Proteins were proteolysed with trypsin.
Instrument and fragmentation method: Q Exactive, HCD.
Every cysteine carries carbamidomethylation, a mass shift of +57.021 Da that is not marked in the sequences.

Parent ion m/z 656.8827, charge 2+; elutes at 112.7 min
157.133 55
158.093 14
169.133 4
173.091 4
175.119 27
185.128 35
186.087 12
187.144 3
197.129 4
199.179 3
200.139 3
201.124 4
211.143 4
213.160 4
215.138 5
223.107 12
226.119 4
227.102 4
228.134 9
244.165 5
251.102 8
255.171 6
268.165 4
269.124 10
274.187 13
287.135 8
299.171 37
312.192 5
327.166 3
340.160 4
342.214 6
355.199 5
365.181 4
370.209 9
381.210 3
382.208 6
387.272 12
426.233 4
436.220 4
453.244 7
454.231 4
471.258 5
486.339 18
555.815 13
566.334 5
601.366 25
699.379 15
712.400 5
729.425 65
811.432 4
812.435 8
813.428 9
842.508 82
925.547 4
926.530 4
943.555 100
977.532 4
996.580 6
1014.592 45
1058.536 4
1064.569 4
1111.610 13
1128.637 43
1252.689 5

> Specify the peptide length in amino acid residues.
Length: 12 residues.

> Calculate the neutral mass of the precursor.
A neutral mass of 1311.751 Da follows from (m/z − 1.00728) × 2.

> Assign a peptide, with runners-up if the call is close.
ALNATLQDVIVR
Reliability: 99%

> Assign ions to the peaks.
157.133  a2
158.093  y1-NH3
173.091  internal AT
175.119  y1
185.128  b2
186.087  internal NA
187.144  internal TL-CO
197.129  internal TL-H2O
200.139  internal LN-CO
213.160  internal VI
215.138  internal TL
228.134  internal LN
269.124  internal NAT-H2O
274.187  y2
287.135  internal NAT
299.171  b3
342.214  a4
370.209  b4
387.272  y3
453.244  b5-H2O
454.231  b5-NH3
471.258  b5
486.339  y4
555.815  y10-H2O²⁺
566.334  b6-H2O
601.366  y5
712.400  b7
729.425  y6
842.508  y7
925.547  y8-H2O
926.530  y8-NH3
943.555  y8
996.580  y9-H2O
1014.592  y9
1111.610  y10-NH3
1128.637  y10